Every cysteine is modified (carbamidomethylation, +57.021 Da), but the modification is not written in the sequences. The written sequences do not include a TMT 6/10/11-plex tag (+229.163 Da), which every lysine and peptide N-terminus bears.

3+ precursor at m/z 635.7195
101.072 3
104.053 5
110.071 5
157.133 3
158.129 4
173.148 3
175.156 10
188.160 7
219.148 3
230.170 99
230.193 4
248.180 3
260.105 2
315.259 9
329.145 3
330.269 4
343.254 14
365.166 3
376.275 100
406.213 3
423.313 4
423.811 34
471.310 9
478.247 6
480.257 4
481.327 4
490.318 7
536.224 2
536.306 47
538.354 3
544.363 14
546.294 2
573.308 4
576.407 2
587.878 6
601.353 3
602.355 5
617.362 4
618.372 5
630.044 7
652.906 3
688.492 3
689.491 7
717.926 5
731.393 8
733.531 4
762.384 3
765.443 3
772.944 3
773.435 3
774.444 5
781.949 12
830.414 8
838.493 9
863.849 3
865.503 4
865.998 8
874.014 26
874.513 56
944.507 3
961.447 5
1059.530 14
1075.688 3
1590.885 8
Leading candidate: LQMEVNDIKK (99%)
Modifications: only the fixed ones | Monoisotopic mass: 1904.1374 Da | Error: -0.4 ppm | Explained intensity: 54% | Backbone bonds with an ion: 9 of 9 | Order not shown by the fragments: none
Peak annotations: {"y1": 376.28, "y2": 733.53, "y3 2+": 423.81, "y4 2+": 481.33, "y5": 1075.69, "y5 2+": 538.35, "y6 2+": 587.88, "y8 2+": 717.93, "y9 2+": 781.95, "b1": 343.25, "b2": 471.31, "b3": 602.36, "b4": 731.39, "b6": 944.51, "b7": 1059.53, "b9 2+": 765.44, "y9-H2O 2+": 772.94, "y9-NH3 2+": 773.44, "a1": 315.26, "parent-NH3 3+": 630.04, "internal VND": 329.15, "immonium Q": 101.07, "immonium M": 104.05, "cleaved tag": 230.17}
Another precursor seems to contribute: EVDEQMLNVQNK, charge 3, m/z 635.68; its peaks: y2 490.32, b3 573.31, y3 618.37, b5 830.41, b6 961.45

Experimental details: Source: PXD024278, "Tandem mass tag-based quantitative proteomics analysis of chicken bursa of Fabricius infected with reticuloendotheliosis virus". The specimen is from Gallus gallus. Proteolysis was carried out with trypsin. The fragmentation method was HCD, and the measurements were made on Q Exactive Plus.